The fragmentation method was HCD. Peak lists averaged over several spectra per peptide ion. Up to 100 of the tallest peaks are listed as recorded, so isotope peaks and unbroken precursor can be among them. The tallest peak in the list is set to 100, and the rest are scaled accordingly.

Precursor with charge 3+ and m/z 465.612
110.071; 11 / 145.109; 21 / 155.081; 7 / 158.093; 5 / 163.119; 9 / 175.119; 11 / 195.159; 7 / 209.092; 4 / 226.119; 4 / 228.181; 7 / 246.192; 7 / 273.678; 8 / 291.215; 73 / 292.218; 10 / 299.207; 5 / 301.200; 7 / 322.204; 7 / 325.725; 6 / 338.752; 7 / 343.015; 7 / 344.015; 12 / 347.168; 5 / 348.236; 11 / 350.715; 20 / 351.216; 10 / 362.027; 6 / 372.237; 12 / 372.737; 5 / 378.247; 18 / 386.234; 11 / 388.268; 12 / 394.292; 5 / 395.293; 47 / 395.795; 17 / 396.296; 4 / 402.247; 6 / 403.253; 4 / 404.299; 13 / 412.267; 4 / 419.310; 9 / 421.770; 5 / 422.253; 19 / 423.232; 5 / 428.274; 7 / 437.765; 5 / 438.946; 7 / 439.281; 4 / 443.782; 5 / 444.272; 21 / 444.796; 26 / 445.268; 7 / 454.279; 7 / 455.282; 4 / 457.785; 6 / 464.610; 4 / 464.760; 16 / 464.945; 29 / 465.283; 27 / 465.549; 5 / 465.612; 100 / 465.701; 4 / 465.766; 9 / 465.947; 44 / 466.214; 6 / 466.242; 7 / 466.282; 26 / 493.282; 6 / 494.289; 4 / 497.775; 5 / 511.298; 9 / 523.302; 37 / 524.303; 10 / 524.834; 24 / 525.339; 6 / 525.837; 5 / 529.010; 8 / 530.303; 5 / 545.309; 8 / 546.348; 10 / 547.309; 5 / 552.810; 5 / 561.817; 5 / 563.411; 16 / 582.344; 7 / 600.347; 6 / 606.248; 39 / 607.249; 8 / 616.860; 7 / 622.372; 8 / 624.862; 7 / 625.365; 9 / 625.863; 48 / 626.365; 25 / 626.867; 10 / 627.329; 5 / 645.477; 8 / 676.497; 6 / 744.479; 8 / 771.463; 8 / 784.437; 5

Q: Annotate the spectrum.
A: y1 = 291.215 | y2 = 563.411 | y3 = 676.497 | y3++ = 338.752 | y4++ = 395.293 | y7++ = 524.834 | y8++ = 582.344 | b2 = 347.168 | b5 = 606.248 | b8++ = 552.810 | precursor+++ = 465.612 | tag ion = 145.109 | y1 isotope = 292.218 | y4++ isotope = 395.795 | y4++ 2nd isotope = 396.296 | precursor+++ isotope = 465.947 | precursor+++ 2nd isotope = 466.282 | y7++ isotope = 525.339 | y7++ 2nd isotope = 525.837 | b5 isotope = 607.249

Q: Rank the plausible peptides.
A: (+144.10)-SDGSDIIK(+144.10)K(+144.10)
Posterior probability: 99%